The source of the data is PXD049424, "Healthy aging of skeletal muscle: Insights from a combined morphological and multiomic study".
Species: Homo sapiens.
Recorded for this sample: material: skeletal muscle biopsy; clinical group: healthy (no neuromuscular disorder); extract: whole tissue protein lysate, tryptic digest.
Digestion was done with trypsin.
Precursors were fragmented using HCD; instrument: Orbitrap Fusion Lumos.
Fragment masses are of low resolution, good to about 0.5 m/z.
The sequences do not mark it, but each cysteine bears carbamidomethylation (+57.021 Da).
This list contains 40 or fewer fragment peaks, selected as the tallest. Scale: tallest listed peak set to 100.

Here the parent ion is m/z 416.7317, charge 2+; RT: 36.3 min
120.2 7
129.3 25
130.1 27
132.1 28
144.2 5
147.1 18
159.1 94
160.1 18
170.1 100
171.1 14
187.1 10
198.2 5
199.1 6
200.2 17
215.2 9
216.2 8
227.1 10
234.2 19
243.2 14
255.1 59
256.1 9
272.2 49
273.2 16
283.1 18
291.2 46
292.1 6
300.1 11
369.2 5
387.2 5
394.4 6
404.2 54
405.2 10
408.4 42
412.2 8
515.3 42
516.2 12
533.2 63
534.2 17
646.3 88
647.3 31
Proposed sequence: WLELGSK, 99%
Theoretical neutral mass: 831.4491 Da
Annotated peaks:
120.2 7 ?
129.3 25 ?
130.1 27 y_1-NH3
132.1 28 ?
144.2 5 ?
147.1 18 y_1
159.1 94 ?
160.1 18 ?
170.1 100 ?
171.1 14 ?
187.1 10 ?
198.2 5 ?
199.1 6 ?
200.2 17 ?
215.2 9 ?
216.2 8 ?
227.1 10 ?
234.2 19 y_2
243.2 14 ?
255.1 59 ?
256.1 9 ?
272.2 49 a_2
273.2 16 ?
283.1 18 b_2-NH3
291.2 46 y_3
292.1 6 ?
300.1 11 b_2
369.2 5 ?
387.2 5 y_4-NH3
394.4 6 ?
404.2 54 y_4
405.2 10 y_4 13C
408.4 42 ?
412.2 8 b_3-NH3
515.3 42 ?
516.2 12 ?
533.2 63 y_5
534.2 17 y_5 13C
646.3 88 y_6
647.3 31 y_6 13C